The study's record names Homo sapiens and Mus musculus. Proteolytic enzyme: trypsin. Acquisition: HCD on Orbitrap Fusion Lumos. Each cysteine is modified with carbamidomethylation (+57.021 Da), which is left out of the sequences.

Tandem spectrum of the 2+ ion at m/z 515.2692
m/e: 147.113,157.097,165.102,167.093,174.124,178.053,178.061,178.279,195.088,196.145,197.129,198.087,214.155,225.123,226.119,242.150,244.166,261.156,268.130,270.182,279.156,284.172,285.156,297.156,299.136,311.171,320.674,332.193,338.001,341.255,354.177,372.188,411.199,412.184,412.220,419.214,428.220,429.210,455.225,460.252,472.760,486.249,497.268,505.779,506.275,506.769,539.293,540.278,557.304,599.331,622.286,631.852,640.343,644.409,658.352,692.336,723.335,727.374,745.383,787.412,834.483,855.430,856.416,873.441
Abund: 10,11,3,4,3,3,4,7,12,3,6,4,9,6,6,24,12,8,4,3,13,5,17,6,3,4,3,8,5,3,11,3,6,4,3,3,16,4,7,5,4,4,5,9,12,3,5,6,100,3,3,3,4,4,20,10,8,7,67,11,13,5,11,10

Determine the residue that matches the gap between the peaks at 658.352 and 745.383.
Gap 87.031: serine (S), residue mass 87.032.

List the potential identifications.
(carb)-LQSTPGAANK, very likely, 85%

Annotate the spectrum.
y1	147.113
b1	157.097
int PGA	226.119
y2	261.156
b2-17	268.130
y6^2+	279.156
b2	285.156
int PGAA	297.156
y7-18^2+	320.674
y3	332.193
b3-18	354.177
b3	372.188
int PGAAN	411.199
y9-18^2+	428.220
b4-18	455.225
y5	460.252
y6-17	540.278
y6	557.304
y7-18	640.343
y7	658.352
y8-18	727.374
y8	745.383
y9-18	855.430
y9-17	856.416
y9	873.441